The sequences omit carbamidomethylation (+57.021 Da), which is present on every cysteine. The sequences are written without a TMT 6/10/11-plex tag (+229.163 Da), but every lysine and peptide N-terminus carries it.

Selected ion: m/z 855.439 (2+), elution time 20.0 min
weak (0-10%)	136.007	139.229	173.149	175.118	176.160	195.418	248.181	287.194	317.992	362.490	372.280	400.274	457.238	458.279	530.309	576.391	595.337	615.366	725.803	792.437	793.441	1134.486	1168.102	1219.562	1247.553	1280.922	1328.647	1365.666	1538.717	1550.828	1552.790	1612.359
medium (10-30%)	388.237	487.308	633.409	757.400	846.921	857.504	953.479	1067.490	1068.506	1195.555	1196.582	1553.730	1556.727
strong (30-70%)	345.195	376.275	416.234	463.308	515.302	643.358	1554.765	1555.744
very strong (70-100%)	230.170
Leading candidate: DAVQNCCGISK (prob. 99%)
Modifications: only the fixed ones; Theoretical neutral mass: 1708.8642 Da; Intensity explained: 59%; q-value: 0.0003; Protein's organism: Homo sapiens; Neutral mass: 1708.863 Da
Peak annotations: whole tag at 230.17; b1 at 345.20; y1 at 376.28; a2 at 388.24; b2 at 416.23; y2 at 463.31; a3 at 487.31; b3 at 515.30; y3 at 576.39; a4 at 615.37; y4 at 633.41; b4 at 643.36; b5 at 757.40; y5 at 793.44; precursor-NH3++ at 846.92; y6 at 953.48; b8 at 1134.49; y8 at 1195.56; b9 at 1247.55; y10 at 1365.67

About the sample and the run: Species: Homo sapiens. Sample conditions: run type: fraction series; material: synovial tissue; mixed groups: rheumatoid arthritis pools and osteoarthritis pools; extract: high pH reversed-phase peptide fraction. Proteolytic enzyme: trypsin. Fragmentation: HCD; instrument: Q Exactive.